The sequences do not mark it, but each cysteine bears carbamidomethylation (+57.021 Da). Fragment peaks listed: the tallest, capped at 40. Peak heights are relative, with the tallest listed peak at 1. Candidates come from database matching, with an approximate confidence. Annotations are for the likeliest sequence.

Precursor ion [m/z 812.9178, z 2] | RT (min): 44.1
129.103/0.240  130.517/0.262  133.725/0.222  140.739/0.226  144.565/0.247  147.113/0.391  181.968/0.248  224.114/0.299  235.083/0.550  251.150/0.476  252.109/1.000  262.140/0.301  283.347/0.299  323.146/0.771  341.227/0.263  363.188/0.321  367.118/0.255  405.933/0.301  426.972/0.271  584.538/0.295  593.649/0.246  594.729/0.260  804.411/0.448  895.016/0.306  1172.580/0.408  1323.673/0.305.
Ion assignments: {"y1 +K": 147.113, "y2 +D": 262.140, "y3 +T": 363.188, "b2 +NH": 252.109, "b3 +A": 323.146, "y1-H2O": 129.103, "y10-NH3": 1172.580, "b2-NH3": 235.083, "a2": 224.114, "prec-NH3^2": 804.411}
Interpretation: NHALQEQVTQLTDK - probable, 90%
PTMs: none; Molecular formula: C68H113N21O25; Monoisotopic mass: 1623.8216 Da; Precursor mass error: -0.4 ppm; Bond coverage: 5 of 13; From protein: Early endosome antigen 1 (eea1, A0A8C4NWS6); Organism: Dicentrarchus labrax; Stretches of unproven order: N1-H2, L4-L11

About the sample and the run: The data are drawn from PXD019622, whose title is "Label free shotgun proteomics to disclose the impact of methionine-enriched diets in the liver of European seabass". The sample was sourced from Dicentrarchus labrax. European seabass juveniles were fed plant-based diets with four dietary methionine levels (0.77%, 1%, 1.36% and 1.66% w/w; 1% is the reference diet) for 85 days in triplicate tanks. Liver proteomes of three fish per tank (nine per diet) were compared by label-free shotgun proteomics to assess the hepatic response to methionine supplementation. Recorded for this sample: material: liver; time: 85 days of feeding. Proteins were proteolysed with trypsin. The instrument used was Q Exactive.